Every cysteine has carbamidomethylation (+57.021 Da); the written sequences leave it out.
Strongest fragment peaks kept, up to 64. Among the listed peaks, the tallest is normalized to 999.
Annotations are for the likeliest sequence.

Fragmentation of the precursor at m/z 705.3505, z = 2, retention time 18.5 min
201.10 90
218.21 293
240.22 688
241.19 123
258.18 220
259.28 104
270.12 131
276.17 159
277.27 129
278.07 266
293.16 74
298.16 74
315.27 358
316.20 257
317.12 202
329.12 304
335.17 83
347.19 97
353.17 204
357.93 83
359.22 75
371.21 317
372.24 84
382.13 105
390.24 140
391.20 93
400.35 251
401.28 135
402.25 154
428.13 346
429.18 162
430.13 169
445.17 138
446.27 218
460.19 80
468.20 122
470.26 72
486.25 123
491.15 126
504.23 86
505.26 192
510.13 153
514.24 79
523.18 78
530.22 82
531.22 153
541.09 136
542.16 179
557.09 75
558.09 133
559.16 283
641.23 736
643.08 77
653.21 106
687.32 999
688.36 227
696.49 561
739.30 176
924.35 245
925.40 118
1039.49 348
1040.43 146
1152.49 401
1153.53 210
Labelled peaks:
y2-NH3 201.10
y2 218.21
b2-H2O 240.22
b2 258.18
y3-H2O 329.12
y3 347.19
b3-H2O 353.17
b3 371.21
b3+i 372.24
b4-H2O 468.20
b4 486.25
y4 510.13
y11^2 641.23
b6-H2O 653.21
prec-H2O^2 696.49
y6 739.30
y8 924.35
y8+i 925.40
y9 1039.49
y9+i 1040.43
y10 1152.49
y10+i 1153.53
Rank 1: EKLDGQTQYEAK
Assignment confidence: 99%
Formula: C60H96N16O23
Error: +2.1 ppm
Share of listed intensity explained: 45%
Bonds covered: 8 of 11
From protein: Cell shape-determining protein MreC (mreC, Q01466)
Residues: 77-88
Organism: Bacillus subtilis
Neutral mass: 1408.686 Da

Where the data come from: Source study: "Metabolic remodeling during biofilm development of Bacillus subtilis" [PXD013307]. The sample was sourced from Bacillus subtilis subsp. subtilis NCIB 3610 = ATCC 6051 = DSM 10. Recorded for this sample: strain: NCIB 3610; material: pellicle biofilm cells; time: 28 h. Digestion enzyme: trypsin. Fragment ions were generated by HCD. Fragment tolerance: 0.5 m/z.